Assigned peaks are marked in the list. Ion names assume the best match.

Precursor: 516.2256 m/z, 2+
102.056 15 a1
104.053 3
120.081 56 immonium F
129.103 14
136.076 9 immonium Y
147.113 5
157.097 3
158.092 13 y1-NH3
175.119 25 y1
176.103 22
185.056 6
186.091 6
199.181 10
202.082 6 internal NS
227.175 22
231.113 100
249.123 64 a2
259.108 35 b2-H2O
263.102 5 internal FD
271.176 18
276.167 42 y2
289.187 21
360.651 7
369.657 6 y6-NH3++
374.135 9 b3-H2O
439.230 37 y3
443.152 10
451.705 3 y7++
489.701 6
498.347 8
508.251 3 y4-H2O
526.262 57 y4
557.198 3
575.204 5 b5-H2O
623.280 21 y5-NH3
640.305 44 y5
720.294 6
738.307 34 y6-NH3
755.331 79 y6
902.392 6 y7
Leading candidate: EFDNSYTR, probability 99%
Elemental formula: C44H62N12O17
Intensity explained: 68%
Bond coverage: 7 of 7
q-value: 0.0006
Order not fixed by the main ion series: none

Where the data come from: Peptides were produced with trypsin as the protease. Which instrument? Q Exactive.